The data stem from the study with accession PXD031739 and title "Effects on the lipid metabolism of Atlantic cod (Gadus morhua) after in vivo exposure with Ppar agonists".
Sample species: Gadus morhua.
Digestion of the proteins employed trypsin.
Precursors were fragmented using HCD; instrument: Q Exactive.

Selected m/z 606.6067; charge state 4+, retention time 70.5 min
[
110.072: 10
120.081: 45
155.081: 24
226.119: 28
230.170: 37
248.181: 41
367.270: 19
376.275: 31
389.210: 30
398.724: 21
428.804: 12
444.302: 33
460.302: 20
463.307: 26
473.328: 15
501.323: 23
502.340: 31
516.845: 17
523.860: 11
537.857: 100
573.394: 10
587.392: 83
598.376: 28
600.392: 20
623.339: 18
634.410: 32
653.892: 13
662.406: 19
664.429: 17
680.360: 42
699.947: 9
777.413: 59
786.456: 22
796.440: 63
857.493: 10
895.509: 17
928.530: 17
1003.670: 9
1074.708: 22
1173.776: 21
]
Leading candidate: (tmt)-K(tmt)GVLFAVPGAFTPGC(cam)SK(tmt)
Posterior probability: 0.99
Alternative assignments: none close
Mods: a TMT 6/10/11-plex tag on the N-terminus, a TMT 6/10/11-plex tag on K1, carbamidomethylation on C15 and a TMT 6/10/11-plex tag on K17 | Molecular formula: C104[13C]12H186N23[15N]3O27S | Calculated mass: 2422.4015 Da | Precursor mass error: -1.6 ppm | Intensity explained: 58% | From protein: Peroxiredoxin-5 (prdx5, A0A8C4ZJD9) | Location: 61-77 | Order not fixed by the main ion series: K1-L4, P8-G9, F11-T12
Ion assignments:
mz,ion
120.08,F immonium
155.08,int. PG
226.12,int. PGA
230.17,whole tag
376.28,y1
389.21,y5^2
428.80,b4^2
463.31,y2
502.34,b5^2
537.86,b6^2
587.39,b7^2
623.34,y3
664.43,b9^2
680.36,y4
699.95,b10^2
777.41,y5
1003.67,b5
1074.71,b6
1173.78,b7